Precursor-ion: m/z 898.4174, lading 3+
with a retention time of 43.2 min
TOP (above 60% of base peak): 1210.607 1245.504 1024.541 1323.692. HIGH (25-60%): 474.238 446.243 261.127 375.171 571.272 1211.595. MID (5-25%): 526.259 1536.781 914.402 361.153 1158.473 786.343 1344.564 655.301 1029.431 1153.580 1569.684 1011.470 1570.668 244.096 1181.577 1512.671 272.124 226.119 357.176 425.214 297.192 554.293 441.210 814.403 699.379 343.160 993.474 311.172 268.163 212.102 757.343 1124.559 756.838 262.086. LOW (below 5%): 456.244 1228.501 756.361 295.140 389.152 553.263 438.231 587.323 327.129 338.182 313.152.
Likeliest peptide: VGDALDPNTQIGPAVSEDQMETSYR
Confidence in the match: very strong
Elemental formula: C112H177N31O44S | Calculated monoisotopic mass: 2692.2286 Da | Error: +0.6 ppm | Explained intensity: 44% | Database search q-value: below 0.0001 | Protein match: Alpha-ketoglutaric semialdehyde dehydrogenase xylA (xylA, A0A0H3C801) | Taxon: Caulobacter vibrioides | Precursor neutral mass: 2692.230 Da | Residues whose order the peaks leave open: V1-D3, P7-Q10, P13-A14, Y24-R25
Assignments: int. GPA 226.119 | int. IGP 268.163 | b3 272.124 | int. PNT-H2O 295.140 | int. PNT 313.152 | int. DPN 327.129 | y2 338.182 | b4 343.160 | int. GDAL 357.176 | y3 425.214 | b5-H2O 438.231 | int. PNTQ 441.210 | b5 456.244 | y4 526.259 | b6-H2O 553.263 | int. PNTQI 554.293 | b6 571.272 | y5 655.301 | y13²⁺ 756.838 | y13²⁺ 13C 757.343 | y6 786.343 | y7 914.402 | b10 1011.470 | y8 1029.431 | b11 1124.559 | y9 1158.473 | b12 1181.577 | y10 1245.504 | y11 1344.564 | y13 1512.671 | y14 1569.684
Likely co-fragmented peptide: IM[Oxidation]NVIGEPIDEQGPIR/2 at m/z 898.96, with b2 261.127 | b3 375.171 | b4 474.238 | b5 587.323 | y6 699.379 | y7 814.403 | y9 1024.541 | y10 1153.580 | y11 1210.607 | y12 1323.692

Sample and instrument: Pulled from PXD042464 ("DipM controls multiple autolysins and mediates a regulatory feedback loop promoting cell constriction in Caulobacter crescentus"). Organism: Caulobacter vibrioides. Sample details: strain: NA1000 derivative; material: cells; extract: anti-FLAG co-immunoprecipitation after formaldehyde crosslinking. Digestion enzyme: trypsin. Mass spectrometer: Q Exactive Plus. Fragmentation method: HCD.